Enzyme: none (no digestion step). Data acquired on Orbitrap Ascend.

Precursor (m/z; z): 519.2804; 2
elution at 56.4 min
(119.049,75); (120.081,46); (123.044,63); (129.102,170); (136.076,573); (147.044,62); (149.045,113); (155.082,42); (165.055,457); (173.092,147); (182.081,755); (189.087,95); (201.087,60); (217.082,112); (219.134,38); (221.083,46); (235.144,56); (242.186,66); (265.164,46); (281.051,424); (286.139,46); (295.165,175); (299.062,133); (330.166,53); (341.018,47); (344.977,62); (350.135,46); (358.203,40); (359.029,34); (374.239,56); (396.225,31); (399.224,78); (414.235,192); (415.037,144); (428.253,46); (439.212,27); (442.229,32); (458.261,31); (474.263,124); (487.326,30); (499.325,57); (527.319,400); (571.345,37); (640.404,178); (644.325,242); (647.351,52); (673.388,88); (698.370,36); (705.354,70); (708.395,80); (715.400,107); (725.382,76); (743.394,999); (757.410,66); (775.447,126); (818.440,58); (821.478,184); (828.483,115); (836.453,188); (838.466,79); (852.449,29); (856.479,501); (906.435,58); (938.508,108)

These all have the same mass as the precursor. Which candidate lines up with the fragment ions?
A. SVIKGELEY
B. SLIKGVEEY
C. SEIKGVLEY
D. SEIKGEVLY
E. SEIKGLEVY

Best fit: D
Match counts for b and y ions: 2 for A, 3 for B, 7 for C, 10 for D and 8 for E.

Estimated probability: 99%
What each peak is: Y immonium = 136.076, y1 = 182.081, a2 = 189.087, b2 = 217.082, int(IK) = 242.186, int(GEV) = 286.139, y2 = 295.165, b3 = 330.166, int(GEVL) = 399.224, int(KGEV) = 414.235, int(EIKG) = 428.253, b4 = 458.261, b6 = 644.325, y6 = 708.395, a7 = 715.400, b7-H2O = 725.382, b7 = 743.394, y7 = 821.478, a8 = 828.483, b8-H2O = 838.466, b8 = 856.479